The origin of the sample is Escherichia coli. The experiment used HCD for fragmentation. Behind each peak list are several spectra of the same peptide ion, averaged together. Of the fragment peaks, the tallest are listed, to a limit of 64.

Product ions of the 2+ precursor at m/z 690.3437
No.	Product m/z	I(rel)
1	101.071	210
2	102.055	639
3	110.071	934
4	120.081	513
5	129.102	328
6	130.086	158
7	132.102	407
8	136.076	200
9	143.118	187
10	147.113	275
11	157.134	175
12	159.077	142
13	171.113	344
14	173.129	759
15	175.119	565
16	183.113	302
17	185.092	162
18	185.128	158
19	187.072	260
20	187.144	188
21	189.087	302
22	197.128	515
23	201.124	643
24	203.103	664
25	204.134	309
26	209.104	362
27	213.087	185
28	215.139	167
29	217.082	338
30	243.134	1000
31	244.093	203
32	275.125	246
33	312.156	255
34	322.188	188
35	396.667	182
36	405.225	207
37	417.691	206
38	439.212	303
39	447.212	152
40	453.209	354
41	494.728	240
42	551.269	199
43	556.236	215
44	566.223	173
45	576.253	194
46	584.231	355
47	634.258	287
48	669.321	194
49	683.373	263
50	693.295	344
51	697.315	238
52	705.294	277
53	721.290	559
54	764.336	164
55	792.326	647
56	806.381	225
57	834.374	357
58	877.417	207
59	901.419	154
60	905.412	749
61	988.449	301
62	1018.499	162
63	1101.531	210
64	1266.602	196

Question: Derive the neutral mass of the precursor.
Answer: The value is 1378.673 Da, the product of (m/z − 1.00728) and 2.

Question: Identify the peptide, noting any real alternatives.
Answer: ISEETHHALTEL, 99%

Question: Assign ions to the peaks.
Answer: 102.055 is immonium E | 110.071 is immonium H | 132.102 is y1 | 173.129 is a2 | 183.113 is b2-H2O | 201.124 is b2 | 243.134 is y2-H2O | 312.156 is b3-H2O | 322.188 is internal HAL | 417.691 is b7^2+ | 447.212 is internal THHA | 453.209 is b8^2+ | 551.269 is b10-H2O^2+ | 669.321 is a6 | 683.373 is y6 | 697.315 is b6 | 806.381 is a7 | 834.374 is b7 | 877.417 is a8 | 905.412 is b8 | 1018.499 is b9 | 1101.531 is b10-H2O | 1266.602 is y11